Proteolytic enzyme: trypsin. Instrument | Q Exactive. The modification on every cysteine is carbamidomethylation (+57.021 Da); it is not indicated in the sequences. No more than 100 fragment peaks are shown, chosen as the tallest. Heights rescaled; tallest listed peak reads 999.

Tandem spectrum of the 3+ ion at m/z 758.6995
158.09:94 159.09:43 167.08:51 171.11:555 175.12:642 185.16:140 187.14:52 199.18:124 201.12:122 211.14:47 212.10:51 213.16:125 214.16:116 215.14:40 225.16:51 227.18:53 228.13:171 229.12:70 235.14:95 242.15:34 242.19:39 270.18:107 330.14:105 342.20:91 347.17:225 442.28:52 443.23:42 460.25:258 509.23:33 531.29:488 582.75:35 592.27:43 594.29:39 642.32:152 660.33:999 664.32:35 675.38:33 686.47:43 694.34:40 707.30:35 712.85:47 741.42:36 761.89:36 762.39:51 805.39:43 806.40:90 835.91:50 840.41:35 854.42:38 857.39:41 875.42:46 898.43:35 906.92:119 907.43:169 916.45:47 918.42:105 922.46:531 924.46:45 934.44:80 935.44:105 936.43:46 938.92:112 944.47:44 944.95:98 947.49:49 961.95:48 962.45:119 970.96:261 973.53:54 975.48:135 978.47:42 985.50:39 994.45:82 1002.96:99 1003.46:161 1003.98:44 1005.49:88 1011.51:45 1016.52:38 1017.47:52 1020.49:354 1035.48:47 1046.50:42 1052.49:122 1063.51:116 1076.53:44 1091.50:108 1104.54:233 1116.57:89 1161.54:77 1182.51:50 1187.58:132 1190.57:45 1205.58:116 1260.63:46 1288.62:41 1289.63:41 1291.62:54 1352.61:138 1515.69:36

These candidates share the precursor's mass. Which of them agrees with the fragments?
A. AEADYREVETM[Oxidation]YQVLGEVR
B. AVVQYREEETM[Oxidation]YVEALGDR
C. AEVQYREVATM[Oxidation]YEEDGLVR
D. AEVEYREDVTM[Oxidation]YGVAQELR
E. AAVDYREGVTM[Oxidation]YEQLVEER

Candidate B, AVVQYREEETM[Oxidation]YVEALGDR. Matches among the b and y ions: 5 for A, 17 for B, 2 for C, 3 for D and 3 for E.

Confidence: high
Labelled peaks: 158.09 is y1-NH3, 171.11 is b2, 175.12 is y1, 228.13 is internal-VQ, 242.15 is internal-ALG, 242.19 is a3, 270.18 is b3, 330.14 is y3-NH3, 347.17 is y3, 443.23 is y4-NH3, 460.25 is y4, 531.29 is y5, 594.29 is b10-H2O 2+, 642.32 is y6-H2O, 660.33 is y6, 857.39 is y14 2+, 906.92 is y15-CH4SO 2+, 907.43 is y15-CH4SO 2+ isotope, 922.46 is y8, 938.92 is y15 2+, 970.96 is y16-CH4SO 2+, 975.48 is b8, 994.45 is y16-NH3 2+, 1002.96 is y16 2+, 1003.46 is y16 2+ isotope, 1020.49 is y17-CH4SO 2+, 1052.49 is y17 2+, 1104.54 is b9, 1187.58 is b10-H2O, 1205.58 is b10, 1288.62 is b11-CH4SO, 1289.63 is b11-CH4SO isotope, 1352.61 is b11, 1515.69 is b12